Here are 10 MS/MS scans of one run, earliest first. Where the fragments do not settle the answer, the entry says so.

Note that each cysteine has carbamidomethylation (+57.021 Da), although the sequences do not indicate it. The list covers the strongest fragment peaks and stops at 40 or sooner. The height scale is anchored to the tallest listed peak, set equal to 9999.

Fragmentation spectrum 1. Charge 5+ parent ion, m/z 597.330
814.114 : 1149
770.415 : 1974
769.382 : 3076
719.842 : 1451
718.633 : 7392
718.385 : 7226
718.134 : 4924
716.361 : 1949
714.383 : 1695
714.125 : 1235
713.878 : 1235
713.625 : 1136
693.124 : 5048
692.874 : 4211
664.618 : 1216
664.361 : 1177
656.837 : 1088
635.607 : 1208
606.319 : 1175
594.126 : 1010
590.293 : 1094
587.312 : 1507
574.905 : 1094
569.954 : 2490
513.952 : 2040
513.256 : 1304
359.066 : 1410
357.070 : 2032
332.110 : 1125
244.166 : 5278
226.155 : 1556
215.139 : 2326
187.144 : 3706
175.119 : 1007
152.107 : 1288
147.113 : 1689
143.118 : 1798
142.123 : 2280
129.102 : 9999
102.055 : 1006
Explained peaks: 147.113 y1, 244.166 y2, 587.312 y6, 716.361 y7, 770.415 y14++, 513.952 y14+++, 215.139 b2, 129.102 y1-H2O, 226.155 y2-H2O, 713.878 b12-NH3++, 187.144 a2, 332.110 int TDD, 102.055 imm. E, 714.383 b12-NH3++ iso1
Proposed sequence: LTDDVKKEKEKEPEKLDKLENSAAPK
Certainty: tentative, 60%
Alternative assignments: -
Measured neutral mass: 2981.614 Da

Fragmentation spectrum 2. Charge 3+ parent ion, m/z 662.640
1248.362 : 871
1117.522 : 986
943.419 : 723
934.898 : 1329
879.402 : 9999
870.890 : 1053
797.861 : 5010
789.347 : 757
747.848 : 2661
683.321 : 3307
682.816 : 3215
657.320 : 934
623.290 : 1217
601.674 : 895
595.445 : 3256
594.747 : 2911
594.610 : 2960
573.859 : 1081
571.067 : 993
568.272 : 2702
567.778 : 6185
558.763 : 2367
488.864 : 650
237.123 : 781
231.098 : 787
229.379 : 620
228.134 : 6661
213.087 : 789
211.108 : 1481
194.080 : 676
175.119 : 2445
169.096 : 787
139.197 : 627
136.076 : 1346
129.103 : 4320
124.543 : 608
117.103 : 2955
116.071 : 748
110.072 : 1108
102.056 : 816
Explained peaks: 175.119 y1, 567.778 y8++, 682.816 y10++, 797.861 y12++, 879.402 y13++, 943.419 y14++, 228.134 b2, 1117.522 y8-NH3, 558.763 y8-H2O++, 623.290 y9-H2O++, 789.347 y12-NH3++, 870.890 y13-NH3++, 934.898 y14-NH3++, 211.108 b2-NH3, 213.087 int TE-H2O, 231.098 int TE, 102.056 imm. E, 110.072 imm. H, 136.076 imm. Y, 683.321 y10++ iso1
Proposed sequence: VQYTETEPYHNYRER at M+1
Certainty: good, 90%
Alternative assignments: -
Protein match: Zinc finger CCCH domain-containing protein 18 (ZC3H18, Q86VM9)
Residues: 390-404
Measured neutral mass: 1984.898 Da (M+1 peak)

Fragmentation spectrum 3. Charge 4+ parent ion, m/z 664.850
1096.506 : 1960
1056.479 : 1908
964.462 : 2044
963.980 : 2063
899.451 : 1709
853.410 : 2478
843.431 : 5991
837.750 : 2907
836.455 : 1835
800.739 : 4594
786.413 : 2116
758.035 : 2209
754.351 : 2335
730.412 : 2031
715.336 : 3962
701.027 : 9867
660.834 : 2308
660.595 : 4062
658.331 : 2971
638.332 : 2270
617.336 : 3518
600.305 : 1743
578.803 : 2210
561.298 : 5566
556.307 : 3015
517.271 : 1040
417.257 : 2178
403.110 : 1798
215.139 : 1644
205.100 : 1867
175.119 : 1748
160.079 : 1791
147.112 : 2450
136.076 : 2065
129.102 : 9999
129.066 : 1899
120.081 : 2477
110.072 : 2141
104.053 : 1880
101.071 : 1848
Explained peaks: 147.112 y1, 417.257 y3, 617.336 y5, 730.412 y6, 701.027 y17+++, 800.739 y20+++, 843.431 y21+++, 556.307 b5, 899.451 b15++, 963.980 b16++, 129.102 y1-H2O, 600.305 y5-NH3, 120.081 b2-H2O++, 660.595 precursor-NH3++++, 101.071 imm. Q
Proposed sequence: KQLADERSNRDELELELAENRK
Certainty: good, 90%
Alternative assignments: -
Protein match: Nuclear mitotic apparatus protein 1 (NUMA1, Q14980)
Residues: 221-242
Measured neutral mass: 2655.371 Da

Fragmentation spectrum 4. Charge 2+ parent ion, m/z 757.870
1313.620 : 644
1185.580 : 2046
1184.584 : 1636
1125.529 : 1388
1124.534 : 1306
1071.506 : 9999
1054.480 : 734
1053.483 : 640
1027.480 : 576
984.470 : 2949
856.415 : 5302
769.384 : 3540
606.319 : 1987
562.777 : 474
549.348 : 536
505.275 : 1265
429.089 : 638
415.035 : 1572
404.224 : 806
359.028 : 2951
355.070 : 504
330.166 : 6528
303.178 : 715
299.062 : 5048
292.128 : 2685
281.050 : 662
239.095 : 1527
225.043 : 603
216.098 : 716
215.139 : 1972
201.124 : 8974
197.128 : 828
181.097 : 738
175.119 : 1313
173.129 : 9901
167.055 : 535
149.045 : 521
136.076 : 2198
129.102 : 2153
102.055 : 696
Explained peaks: 175.119 y1, 303.178 y2, 404.224 y3, 505.275 y4, 606.319 y5, 769.384 y6, 856.415 y7, 984.470 y8, 1071.506 y9, 1184.584 y10, 1313.620 y11, 201.124 b2, 330.166 b3, 1054.480 y9-NH3, 173.129 a2, 216.098 int SQ, 102.055 imm. E, 136.076 imm. Y, 1185.580 y10 iso1
Proposed sequence: SLEISQSYTTTQR at M+1
Certainty: good, 90%
Alternative assignments: -
Protein match: Serine-protein kinase ATM (ATM, Q13315)
Residues: 363-375
Measured neutral mass: 1513.725 Da (M+1 peak)

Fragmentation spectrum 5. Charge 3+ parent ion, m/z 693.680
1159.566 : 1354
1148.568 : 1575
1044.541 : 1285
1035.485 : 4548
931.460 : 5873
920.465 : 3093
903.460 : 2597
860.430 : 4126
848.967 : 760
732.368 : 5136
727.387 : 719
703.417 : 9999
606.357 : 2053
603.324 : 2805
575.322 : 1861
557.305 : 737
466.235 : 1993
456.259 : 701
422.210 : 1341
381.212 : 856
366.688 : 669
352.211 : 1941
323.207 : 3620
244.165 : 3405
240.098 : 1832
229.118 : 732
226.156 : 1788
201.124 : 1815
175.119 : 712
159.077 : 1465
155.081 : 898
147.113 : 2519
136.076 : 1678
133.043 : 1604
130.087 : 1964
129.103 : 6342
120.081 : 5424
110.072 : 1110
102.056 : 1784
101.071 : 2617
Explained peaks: 147.113 y1, 381.212 y3, 606.357 y5, 703.417 y6, 352.211 y6++, 920.465 y8, 1035.485 y9, 1148.568 y10, 456.259 b4, 603.324 b5, 732.368 b6, 366.688 b6++, 860.430 b7, 931.460 b8, 466.235 b8++, 1044.541 b9, 1159.566 b10, 129.103 y1-H2O, 130.087 y1-NH3, 201.124 y2-NH3, 422.210 b7-NH3++, 226.156 int PK, 229.118 int DL, 323.207 int PPK, 557.305 int PPKYA, 101.071 imm. Q, 102.056 imm. E, 120.081 imm. F, 133.043 imm. C(cam), 136.076 imm. Y
Proposed sequence: ARDLFEQALDGCPPKYAK
Certainty: firm, 99%
Alternative assignments: -
Protein match: Pre-mRNA-splicing factor SYF1 (XAB2, Q9HCS7)
Residues: 576-593
Measured neutral mass: 2078.018 Da

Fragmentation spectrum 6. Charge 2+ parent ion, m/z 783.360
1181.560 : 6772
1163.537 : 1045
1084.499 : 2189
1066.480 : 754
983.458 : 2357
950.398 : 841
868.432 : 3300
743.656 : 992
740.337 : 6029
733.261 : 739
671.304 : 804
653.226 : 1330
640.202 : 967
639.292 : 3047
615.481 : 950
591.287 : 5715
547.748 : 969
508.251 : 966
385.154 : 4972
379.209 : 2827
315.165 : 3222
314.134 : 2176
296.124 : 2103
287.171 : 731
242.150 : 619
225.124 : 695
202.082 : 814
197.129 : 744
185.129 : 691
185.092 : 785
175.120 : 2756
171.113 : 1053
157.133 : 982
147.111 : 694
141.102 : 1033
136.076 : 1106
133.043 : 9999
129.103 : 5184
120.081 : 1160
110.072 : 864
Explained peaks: 175.120 y1, 379.209 y3, 508.251 y4, 639.292 y5, 740.337 y6, 868.432 y7, 983.458 y8, 1084.499 y9, 1181.560 y10, 591.287 y10++, 671.304 y11++, 225.124 b2, 385.154 b3, 1066.480 y9-H2O, 1163.537 y10-H2O, 197.129 a2, 296.124 int PTD-H2O, 314.134 int PTD, 120.081 imm. F, 133.043 imm. C(cam)
Proposed sequence: (-17.03)-QLCPTDKTMEFGR
Certainty: firm, 99%
Alternative assignments: -
Protein match: Unconventional myosin-Ig (MYO1G, B0I1T2)
Residues: 501-513
Measured neutral mass: 1564.705 Da

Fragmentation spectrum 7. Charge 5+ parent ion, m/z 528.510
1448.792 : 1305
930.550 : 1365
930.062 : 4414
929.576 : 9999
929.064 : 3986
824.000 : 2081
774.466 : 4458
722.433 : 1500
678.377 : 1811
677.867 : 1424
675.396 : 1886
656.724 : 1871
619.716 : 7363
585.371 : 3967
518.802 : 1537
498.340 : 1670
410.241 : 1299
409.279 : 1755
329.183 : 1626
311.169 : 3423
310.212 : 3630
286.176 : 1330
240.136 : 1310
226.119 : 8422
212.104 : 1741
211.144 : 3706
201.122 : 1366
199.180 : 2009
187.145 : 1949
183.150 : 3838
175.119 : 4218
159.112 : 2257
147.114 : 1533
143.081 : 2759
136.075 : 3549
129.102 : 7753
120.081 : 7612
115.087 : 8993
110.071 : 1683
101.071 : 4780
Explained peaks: 175.119 y1, 498.340 y4, 585.371 y5, 722.433 y6, 675.396 y11++, 774.466 y13++, 824.000 y14++, 929.064 y16++, 619.716 y16+++, 143.081 b2, 329.183 b4, 212.104 b3-H2O, 311.169 b4-H2O, 410.241 b5-H2O, 115.087 a2, 286.176 int SVV, 310.212 int PLV, 409.279 int PLVV, 101.071 imm. Q, 110.071 imm. H
Proposed sequence: AASVVQ(+0.98)PQPLVVVKEEKIHSPIIR
Certainty: tentative, 40%
Alternative assignments: AASVVQPQ(+0.98)PLVVVKEEKIHSPIIR - speculative, 35%; AASVVQPQPLVVVKEEKIHSPIIR at M+1 - speculative, 10%
Protein match: Bromodomain-containing protein 4 (BRD4, O60885)
Residues: 1098-1121
Measured neutral mass: 2637.514 Da

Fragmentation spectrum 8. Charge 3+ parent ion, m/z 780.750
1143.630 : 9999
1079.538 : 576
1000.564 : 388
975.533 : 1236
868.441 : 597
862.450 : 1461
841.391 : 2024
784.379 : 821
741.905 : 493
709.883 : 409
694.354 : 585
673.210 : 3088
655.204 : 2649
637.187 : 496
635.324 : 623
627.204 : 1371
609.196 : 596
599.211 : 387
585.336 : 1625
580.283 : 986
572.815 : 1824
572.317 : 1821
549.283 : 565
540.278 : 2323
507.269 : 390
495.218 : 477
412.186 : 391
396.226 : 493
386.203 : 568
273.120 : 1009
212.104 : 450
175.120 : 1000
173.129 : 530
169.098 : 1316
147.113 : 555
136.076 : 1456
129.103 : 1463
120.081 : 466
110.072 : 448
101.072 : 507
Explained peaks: 175.120 y1, 507.269 y4, 635.324 y5, 862.450 y7, 975.533 y8, 1143.630 y10, 572.317 y10++, 273.120 b3, 386.203 b4, 585.336 b6, 868.441 b9, 549.283 b11++, 1079.538 b11-H2O, 540.278 b11-H2O++, 169.098 int AP, 396.226 int PALN, 412.186 int PGEQ, 101.072 imm. Q, 120.081 imm. F, 572.815 y10++ iso1
Proposed sequence: ASNIKAPGEQTVPALNLQNAFR at M+1
Certainty: good, 85%
Alternative assignments: -
Protein match: FACT complex subunit SPT16 (SUPT16H, Q9Y5B9)
Residues: 602-623
Measured neutral mass: 2339.228 Da (M+1 peak)

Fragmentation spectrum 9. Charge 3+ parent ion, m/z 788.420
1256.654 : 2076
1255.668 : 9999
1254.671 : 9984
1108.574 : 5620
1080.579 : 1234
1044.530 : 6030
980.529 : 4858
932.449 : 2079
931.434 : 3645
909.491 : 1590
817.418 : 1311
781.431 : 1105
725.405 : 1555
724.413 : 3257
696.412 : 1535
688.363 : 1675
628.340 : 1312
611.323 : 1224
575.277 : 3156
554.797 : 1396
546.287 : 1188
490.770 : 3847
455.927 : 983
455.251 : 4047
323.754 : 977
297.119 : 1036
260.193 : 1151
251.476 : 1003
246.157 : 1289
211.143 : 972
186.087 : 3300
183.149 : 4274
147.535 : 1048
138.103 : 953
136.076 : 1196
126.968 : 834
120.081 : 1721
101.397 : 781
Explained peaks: 246.157 y2, 575.277 y5, 688.363 y6, 931.434 y8, 1044.530 y9, 1254.671 y11, 611.323 b6, 724.413 b7, 781.431 b8, 909.491 b9, 455.251 b9++, 980.529 b10, 490.770 b10++, 1108.574 b11, 554.797 b11++, 546.287 b11-NH3++, 696.412 a7, 183.149 int PI-CO, 186.087 int GQ, 211.143 int PI, 1255.668 y11 iso1
Proposed sequence: VGRPSNIGQAQPIIDQLAEEAR at M+1
Certainty: good, 90%
Alternative assignments: -
Protein match: Poly(U)-binding-splicing factor PUF60 (PUF60, Q9UHX1)
Residues: 202-223
Measured neutral mass: 2362.238 Da (M+1 peak)

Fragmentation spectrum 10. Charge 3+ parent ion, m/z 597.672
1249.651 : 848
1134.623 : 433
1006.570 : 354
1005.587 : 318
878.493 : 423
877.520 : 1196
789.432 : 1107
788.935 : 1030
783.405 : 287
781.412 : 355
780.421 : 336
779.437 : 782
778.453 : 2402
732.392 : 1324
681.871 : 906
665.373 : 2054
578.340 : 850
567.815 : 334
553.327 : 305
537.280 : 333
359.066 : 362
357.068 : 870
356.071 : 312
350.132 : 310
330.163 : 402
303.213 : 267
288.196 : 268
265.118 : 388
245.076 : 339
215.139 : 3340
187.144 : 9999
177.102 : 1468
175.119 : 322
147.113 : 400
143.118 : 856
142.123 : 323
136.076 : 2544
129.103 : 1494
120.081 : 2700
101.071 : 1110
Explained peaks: 147.113 y1, 303.213 y2, 578.340 y4, 665.373 y5, 778.453 y6, 877.520 y7, 1005.587 y8, 1134.623 y9, 567.815 y9++, 1249.651 y10, 681.871 y11++, 732.392 y12++, 788.935 y13++, 215.139 b2, 129.103 y1-H2O, 780.421 y13-NH3++, 187.144 a2, 245.076 int DE, 330.163 int TLD, 101.071 imm. Q, 120.081 imm. F, 789.432 y13++ iso1
Proposed sequence: TLLTLDEQVLSFQRK
Certainty: firm, 99%
Alternative assignments: -
Protein match: Signal-induced proliferation-associated protein 1 (SIPA1, Q96FS4)
Residues: 320-334
Measured neutral mass: 1789.994 Da

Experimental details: Species: Homo sapiens. Sample conditions: material: peripheral blood mononuclear cells; treatment: inflammatory stimulation plus dexamethasone; extract: nuclear proteins; method: Q Exactive LC-MS/MS. The proteins underwent trypsin digestion. Fragmentation technique: HCD.